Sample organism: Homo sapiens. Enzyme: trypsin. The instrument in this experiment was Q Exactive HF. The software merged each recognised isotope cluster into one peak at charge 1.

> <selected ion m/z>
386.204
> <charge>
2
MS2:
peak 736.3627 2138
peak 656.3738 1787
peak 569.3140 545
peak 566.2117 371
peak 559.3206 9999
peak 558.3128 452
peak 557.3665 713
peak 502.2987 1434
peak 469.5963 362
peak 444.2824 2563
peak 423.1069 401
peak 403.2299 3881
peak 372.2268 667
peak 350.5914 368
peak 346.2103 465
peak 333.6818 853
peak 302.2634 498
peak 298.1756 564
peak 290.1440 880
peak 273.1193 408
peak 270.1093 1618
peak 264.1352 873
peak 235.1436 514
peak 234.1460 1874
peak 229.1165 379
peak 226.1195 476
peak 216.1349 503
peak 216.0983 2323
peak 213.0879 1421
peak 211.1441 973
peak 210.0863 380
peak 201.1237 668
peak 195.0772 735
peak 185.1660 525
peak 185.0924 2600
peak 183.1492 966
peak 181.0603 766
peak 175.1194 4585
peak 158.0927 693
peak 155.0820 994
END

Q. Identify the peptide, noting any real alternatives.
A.
  DPGVLDR (very strong, 99%)

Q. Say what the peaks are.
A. int PG 155.0820, y1-17 158.0927, y1 175.1194, a2 185.0924, b2-18 195.0772, int LD-28 201.1237, b2 213.0879, int LD 229.1165, b3 270.1093, y2-17 273.1193, y2 290.1440, y3 403.2299, y4 502.2987, y5 559.3206, y6 656.3738

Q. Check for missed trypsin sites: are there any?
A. No missed cleavages.

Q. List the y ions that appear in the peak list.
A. y1, y2, y3, y4, y5 and y6.

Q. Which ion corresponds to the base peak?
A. Peak m/z 559.3206 -> y5: the last 5 residues (GVLDR), charge 1+.

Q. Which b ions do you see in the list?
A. b2 and b3.